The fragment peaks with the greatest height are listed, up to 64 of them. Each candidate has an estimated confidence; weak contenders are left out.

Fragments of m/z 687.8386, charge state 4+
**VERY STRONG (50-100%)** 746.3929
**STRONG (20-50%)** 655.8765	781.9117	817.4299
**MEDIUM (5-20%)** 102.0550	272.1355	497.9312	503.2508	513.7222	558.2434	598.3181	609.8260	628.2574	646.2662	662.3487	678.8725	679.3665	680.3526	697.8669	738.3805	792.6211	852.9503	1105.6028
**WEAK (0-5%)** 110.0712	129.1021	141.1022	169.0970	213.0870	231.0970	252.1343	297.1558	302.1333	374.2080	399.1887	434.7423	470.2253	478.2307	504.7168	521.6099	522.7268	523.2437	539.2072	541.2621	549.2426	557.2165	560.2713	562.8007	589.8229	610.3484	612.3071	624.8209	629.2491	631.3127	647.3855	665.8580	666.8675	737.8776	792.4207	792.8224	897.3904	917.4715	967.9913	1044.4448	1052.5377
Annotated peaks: 434.74: y9^2; 562.80: y11^2 +QQ; 598.32: y12^2 +A; 662.35: y13^2 +Q; 697.87: y14^2 +A; 746.39: y15^2 +P; 497.93: y15^3; 781.91: y16^2 +A; 521.61: y16^3; 817.43: y17^2 +A; 852.95: y18^2 +A; 917.47: y19^2 +E; 967.99: y20^2 +T; 231.10: b2 +ET; 646.27: b6; 1044.44: b10; 737.88: y15-17^2; 213.09: b2-18; 557.22: b5-18; 628.26: b6-18; 897.39: b9-18; 102.06: a1; 141.10: internal AP-28; 169.10: internal AP; 297.16: internal PAQ; 302.13: internal ATE; 399.19: internal PATE; 470.23: internal PATEA; 541.26: internal PATEAA; 738.38: y15-17^2 M+1
Peptide call: ETENTAPATEAAAPAQAQQPATGGRGPR
Certainty: strong, 90%
Close rivals: none in contention
Mods: none | Theoretical neutral mass: 2747.3223 Da | Mass error: +1.1 ppm | Protein: Small ribosomal subunit protein uS5 (rpsE, A0A2N8I790) | Location: 4-31 | Taxon: Akkermansia muciniphila | Neutral mass: 2747.325 Da | Specificity: one end was not made by the enzyme | Stretches of unproven order: E1-T2, E3-A6, P7-A8, P20-R28

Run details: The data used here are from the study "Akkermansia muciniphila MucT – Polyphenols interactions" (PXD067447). Sample from Akkermansia muciniphila ATCC BAA-835. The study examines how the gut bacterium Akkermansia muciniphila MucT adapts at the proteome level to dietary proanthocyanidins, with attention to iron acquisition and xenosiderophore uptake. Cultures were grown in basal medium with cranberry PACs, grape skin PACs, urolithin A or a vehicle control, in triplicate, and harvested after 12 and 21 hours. Sample details: strain: MucT (ATCC BAA-835); material: cells; medium: basal medium; treatment: vehicle control; time: 21 h. Proteins were subjected to digestion with trypsin. Fragment spectra were generated by HCD and measured on Orbitrap Exploris 480.